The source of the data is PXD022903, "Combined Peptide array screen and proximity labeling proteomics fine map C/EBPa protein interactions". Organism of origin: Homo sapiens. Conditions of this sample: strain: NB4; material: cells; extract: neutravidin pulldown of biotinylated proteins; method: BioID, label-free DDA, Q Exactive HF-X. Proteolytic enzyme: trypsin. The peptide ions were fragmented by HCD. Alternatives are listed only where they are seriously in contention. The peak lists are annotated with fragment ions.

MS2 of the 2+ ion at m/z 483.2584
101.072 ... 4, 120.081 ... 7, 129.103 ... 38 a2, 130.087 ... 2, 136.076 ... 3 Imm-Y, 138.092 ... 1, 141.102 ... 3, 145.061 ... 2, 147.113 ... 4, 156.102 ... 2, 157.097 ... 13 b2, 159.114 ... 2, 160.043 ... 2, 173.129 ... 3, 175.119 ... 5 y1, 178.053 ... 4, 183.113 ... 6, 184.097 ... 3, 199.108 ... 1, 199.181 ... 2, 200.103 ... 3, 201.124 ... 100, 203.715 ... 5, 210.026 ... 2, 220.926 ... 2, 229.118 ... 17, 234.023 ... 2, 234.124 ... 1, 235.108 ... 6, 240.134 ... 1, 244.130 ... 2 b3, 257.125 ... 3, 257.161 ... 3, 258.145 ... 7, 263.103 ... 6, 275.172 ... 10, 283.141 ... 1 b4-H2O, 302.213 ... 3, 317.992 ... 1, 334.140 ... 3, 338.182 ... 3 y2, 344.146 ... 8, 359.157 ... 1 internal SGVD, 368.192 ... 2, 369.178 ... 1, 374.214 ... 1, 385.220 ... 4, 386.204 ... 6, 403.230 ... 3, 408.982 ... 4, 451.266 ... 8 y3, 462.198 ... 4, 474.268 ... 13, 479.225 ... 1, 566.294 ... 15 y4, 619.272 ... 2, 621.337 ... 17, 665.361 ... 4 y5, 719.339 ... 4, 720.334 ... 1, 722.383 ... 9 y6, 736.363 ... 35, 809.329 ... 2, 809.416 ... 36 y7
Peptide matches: {"GVSGVDLYR": "99%"}
Mods: none | Formula: C42H68N12O14 | Calculated monoisotopic mass: 964.4978 Da | Intensity explained: 29% | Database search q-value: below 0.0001 | From protein: Nuclear receptor corepressor 2 (NCOR2, Q9Y618) | Protein positions: 1617-1625 | Protein's organism: Homo sapiens | Order not shown by the fragments: G1-V2
Apparently also in the isolation window: DLDFAQQK (2+, m/z 482.74): 147.113 -> y1; 229.118 -> b2; 275.172 -> y2; 344.146 -> b3; 403.230 -> y3; 474.268 -> y4; 621.337 -> y5; 736.363 -> y6